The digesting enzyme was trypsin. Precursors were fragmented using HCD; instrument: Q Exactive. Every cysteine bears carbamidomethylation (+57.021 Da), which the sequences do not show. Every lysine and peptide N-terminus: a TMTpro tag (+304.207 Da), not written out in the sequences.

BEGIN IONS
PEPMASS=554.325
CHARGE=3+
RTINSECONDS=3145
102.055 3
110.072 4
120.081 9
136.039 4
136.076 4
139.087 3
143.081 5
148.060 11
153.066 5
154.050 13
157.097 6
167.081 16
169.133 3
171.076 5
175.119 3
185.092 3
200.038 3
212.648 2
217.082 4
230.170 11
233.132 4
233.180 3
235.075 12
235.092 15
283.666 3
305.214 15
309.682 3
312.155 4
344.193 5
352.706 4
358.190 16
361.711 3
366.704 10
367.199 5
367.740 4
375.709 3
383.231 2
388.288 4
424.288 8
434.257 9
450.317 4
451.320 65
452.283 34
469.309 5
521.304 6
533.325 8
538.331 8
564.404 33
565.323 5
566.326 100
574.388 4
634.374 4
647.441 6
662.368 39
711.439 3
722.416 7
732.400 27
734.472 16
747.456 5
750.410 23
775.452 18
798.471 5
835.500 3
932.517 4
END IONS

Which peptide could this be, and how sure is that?
FNPSISM(+15.99)IK (confident, 99%)

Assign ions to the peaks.
ion	m/z
imm(F)	120.081
internal PS-CO	157.097
internal PS-H2O	167.081
internal PS	185.092
internal SM(+15.99)	235.075
tag ion	305.214
a1+	424.288
y1+	451.320
b1+	452.283
a2+	538.331
y2+	564.404
b2+	566.326
y3-CH4SO+	647.441
y3+	711.439
a4+	722.416
b4-H2O+	732.400
y4-CH4SO+	734.472
b4+	750.410
y4+	798.471
b6-H2O+	932.517

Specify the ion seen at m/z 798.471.
The peak at m/z 798.471 belongs to y4+, i.e. the last 4 residues (SMIK), charge 1+.

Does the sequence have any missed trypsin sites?
No site was missed.

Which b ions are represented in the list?
b1, b2 and b4.